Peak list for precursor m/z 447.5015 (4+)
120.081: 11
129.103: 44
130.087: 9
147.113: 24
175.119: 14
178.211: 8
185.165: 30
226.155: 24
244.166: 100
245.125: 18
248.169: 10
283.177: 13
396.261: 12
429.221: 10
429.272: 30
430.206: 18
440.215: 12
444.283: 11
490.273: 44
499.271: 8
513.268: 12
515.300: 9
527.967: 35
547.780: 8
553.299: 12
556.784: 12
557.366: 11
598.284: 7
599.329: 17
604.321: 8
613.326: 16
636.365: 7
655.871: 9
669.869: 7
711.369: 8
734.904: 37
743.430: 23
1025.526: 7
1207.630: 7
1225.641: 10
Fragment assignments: none
Plausible peptides: unknown

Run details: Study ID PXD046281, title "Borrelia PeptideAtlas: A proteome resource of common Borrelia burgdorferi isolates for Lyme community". Origin (species): Borreliella burgdorferi. Experimental condition: run type: fraction series; strain: B31-5A4; extract: total proteome, high pH reversed-phase fractionation; fraction: fraction 9.